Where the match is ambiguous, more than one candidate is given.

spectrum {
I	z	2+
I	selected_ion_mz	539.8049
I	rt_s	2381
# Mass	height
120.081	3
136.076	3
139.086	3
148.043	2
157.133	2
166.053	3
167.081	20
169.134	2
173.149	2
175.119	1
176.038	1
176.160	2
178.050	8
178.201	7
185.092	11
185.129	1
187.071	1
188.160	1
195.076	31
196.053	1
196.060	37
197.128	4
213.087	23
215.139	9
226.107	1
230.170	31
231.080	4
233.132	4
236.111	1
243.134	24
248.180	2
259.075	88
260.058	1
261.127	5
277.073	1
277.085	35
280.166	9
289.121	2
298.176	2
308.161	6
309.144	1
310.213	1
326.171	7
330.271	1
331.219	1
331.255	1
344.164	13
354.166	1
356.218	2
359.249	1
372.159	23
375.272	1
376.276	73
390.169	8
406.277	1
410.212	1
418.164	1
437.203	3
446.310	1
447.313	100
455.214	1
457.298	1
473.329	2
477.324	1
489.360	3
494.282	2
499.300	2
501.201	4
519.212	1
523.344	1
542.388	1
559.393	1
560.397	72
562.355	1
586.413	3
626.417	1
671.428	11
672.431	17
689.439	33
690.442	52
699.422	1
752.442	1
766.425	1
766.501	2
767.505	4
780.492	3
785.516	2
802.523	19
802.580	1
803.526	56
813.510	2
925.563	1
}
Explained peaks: 376.28 y1 +K[+229.1629] | 447.31 y2 +A | 560.40 y3 +L | 689.44 y4 +E | 802.52 y5 +L | 277.09 b2 +EM[+15.9949] | 390.17 b3 +L | 519.21 b4 +E | 359.25 y1-NH3 | 542.39 y3-H2O | 671.43 y4-H2O | 213.09 b2-CH4SO | 259.08 b2-H2O | 326.17 b3-CH4SO | 372.16 b3-H2O | 455.21 b4-CH4SO | 501.20 b4-H2O | 157.13 int LA-CO | 185.13 int LA | 215.14 int LE-CO | 233.13 int M[+15.9949]L-CO | 243.13 int LE | 261.13 int M[+15.9949]L | 356.22 int LEL | 230.17 whole tag
Hits:
* EM[+15.9949]LELAK[+229.1629] (secure, 99%)
Mods: oxidation on M2 and a TMT 6/10/11-plex tag on K7; Calculated mass: 1077.5943 Da; Mass error: +0.9 ppm; Intensity explained: 61%; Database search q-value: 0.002; Order taken from the database: E1-M2

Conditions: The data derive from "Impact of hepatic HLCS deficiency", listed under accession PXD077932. The sample comes from Mus musculus. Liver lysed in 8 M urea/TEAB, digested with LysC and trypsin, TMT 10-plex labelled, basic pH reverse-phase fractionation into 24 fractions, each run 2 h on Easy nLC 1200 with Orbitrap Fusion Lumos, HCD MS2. Conditions of this sample: run type: fraction series; material: liver; genotype: Hlcs floxed; time: 24 h fasted; tmt mix: eGFP-injected control and iCre-injected Hlcs liver knockout; fraction: 9. Digested with trypsin. Spectra were recorded on Orbitrap Fusion Lumos using HCD fragmentation.